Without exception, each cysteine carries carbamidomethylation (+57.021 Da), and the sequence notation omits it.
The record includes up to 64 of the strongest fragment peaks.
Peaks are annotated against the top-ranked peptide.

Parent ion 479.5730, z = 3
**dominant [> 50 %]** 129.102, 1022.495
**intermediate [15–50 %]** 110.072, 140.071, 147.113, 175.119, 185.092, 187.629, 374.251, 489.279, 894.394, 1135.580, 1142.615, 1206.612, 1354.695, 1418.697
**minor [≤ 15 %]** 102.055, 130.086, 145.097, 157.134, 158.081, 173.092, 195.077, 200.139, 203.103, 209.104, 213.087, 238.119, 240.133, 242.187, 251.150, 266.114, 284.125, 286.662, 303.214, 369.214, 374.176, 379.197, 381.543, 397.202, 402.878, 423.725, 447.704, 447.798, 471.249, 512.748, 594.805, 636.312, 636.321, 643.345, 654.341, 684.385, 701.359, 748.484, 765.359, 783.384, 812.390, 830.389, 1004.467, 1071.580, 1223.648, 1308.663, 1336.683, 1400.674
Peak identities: 175.119 y1; 303.214 y2; 374.251 y3; 187.629 y3²⁺; 489.279 y4; 636.312 y5; 765.359 y6; 894.394 y7; 447.704 y7²⁺; 1022.495 y8; 1135.580 y9; 379.197 y9³⁺; 1206.612 y10; 402.878 y10³⁺; 654.341 y11²⁺; 701.359 y6-CH4SO; 374.176 y6-H2O²⁺; 1071.580 y9-CH4SO; 1142.615 y10-CH4SO; 594.805 y10-H2O²⁺; 213.087 b2-H2O; 284.125 b3-H2O; 783.384 b7-H2O; 102.055 a1; 203.103 a2; 145.097 internal TA-CO; 173.092 internal TA; 200.139 internal AK; 242.187 internal LK
Sequence: ETALKEEM(ox)DAKR [secure, 99%]
Modified residues: oxidation on M8
Formula: C58H101N17O23S
Calculated monoisotopic mass: 1435.6977 Da
Precursor error: -0.4 ppm
Share of listed intensity explained: 47%
Backbone bonds with an ion: 11 of 11
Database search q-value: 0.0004
From protein: Ribosomal protein L19 (BJF96_g989, A0A2J8CFP4)
Residues: 166-177
Taxon: Verticillium dahliae

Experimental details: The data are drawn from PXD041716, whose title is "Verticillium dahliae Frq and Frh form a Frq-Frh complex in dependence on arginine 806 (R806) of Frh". The sample was taken from Verticillium dahliae JR2. The sample: strain: JR2; material: mycelium; medium: simulated xylem medium; time: 2 days; extract: GFP pull-down eluate. The enzyme used for digestion was trypsin. Analysis was carried out on Q Exactive HF. The software merged each recognised isotope cluster into one peak at charge 1.